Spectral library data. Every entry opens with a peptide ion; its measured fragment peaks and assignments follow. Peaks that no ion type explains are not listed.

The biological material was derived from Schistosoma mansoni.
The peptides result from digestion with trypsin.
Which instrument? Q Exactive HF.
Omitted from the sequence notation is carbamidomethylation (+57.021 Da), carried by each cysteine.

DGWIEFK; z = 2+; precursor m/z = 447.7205
84.081[169] "imm. K-NH3"
86.097[1000] "imm. L/I"
88.039[102] "a1+"
120.081[148] "imm. F"
129.102[237] "y1-H2O+"
130.086[115] "y1-NH3+"
145.060[52] "a2+"
147.113[228] "y1+"
159.091[653] "imm. W"
173.055[25] "b2+"
215.139[28] "int. IE-CO"
243.133[103] "int. IE"
276.169[26] "y2-H2O+"
294.181[365] "y2+"
341.124[29] "b3-H2O+"
359.133[44] "b3+"
405.212[275] "y3-H2O+"
423.224[85] "y3+"
536.307[493] "y4+"
Assignment confidence: secure

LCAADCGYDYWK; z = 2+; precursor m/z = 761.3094
129.102[264] "y1-H2O+"
130.086[192] "y1-NH3+"
133.042[103] "imm. C(cam)"
136.075[47] "imm. Y"
147.113[238] "y1+"
159.091[150] "imm. W"
204.079[198] "int. CA-CO"
232.075[178] "int. CA"
246.126[217] "a2+"
274.121[560] "b2+"
276.064[42] "int. DC"
303.112[135] "int. CAA"
322.154[53] "int. YW-CO"
333.088[33] "int. DCG"
333.191[275] "y2+"
336.119[40] "int. GYD"
345.159[303] "b3+"
350.149[67] "int. YW"
381.122[39] "int. CGY"
418.139[106] "int. CAAD"
496.148[228] "int. DCGY"
496.254[275] "y3+"
611.281[198] "y4+"
774.343[62] "y5+"
831.366[448] "y6+"
974.371[78] "y7-NH3+"
991.394[522] "y7+"
1106.422[593] "y8+"
1177.458[741] "y9+"
1248.491[1000] "y10+"
1408.537[65] "y11+"
Assignment confidence: secure

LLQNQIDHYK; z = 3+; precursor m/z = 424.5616
101.071[449] "imm. Q"
110.072[372] "imm. H"
129.102[419] "y1-H2O+"
130.086[188] "y1-NH3+"
136.075[388] "imm. Y"
147.113[367] "y1+"
199.180[1000] "a2+"
227.175[90] "b2+"
310.176[450] "y2+"
366.176[52] "int. IDH"
416.157[88] "int. DHY"
447.234[671] "y3+"
514.250[74] "y8-H2O++"
544.252[134] "y4-H2O+"
562.261[697] "y4+"
675.344[241] "y5+"
786.381[235] "y6-NH3+"
900.425[87] "y7-NH3+"
917.446[734] "y7+"
1028.479[157] "y8-NH3+"
Assignment confidence: secure

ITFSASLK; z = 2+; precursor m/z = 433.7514
74.061[44] "imm. T"
86.097[1000] "imm. L/I"
120.081[103] "imm. F"
129.102[37] "y1-H2O+"
130.086[13] "y1-NH3+"
147.113[48] "y1+"
187.144[188] "a2+"
197.128[15] "b2-H2O+"
201.123[21] "y4-NH3++"
215.139[70] "b2+"
221.128[31] "int. TF-CO"
231.113[12] "int. TF-H2O"
235.107[15] "int. FS"
246.109[14] "int. SAS"
249.123[13] "int. TF"
260.197[40] "y2+"
347.228[83] "y3+"
393.177[11] "int. FSAS"
418.266[35] "y4+"
505.296[211] "y5+"
652.365[346] "y6+"
753.413[210] "y7+"
Assignment confidence: secure

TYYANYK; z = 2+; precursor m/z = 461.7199
74.061[156] "a1+"
84.081[181] "imm. K-NH3"
87.055[63] "imm. N"
130.086[47] "y1-NH3+"
136.075[344] "imm. Y"
147.112[146] "y1+"
237.123[1000] "a2+"
310.176[126] "y2+"
349.150[118] "int. YAN"
407.192[45] "y3-NH3+"
424.219[121] "y3+"
495.255[124] "y4+"
658.318[417] "y5+"
Assignment confidence: secure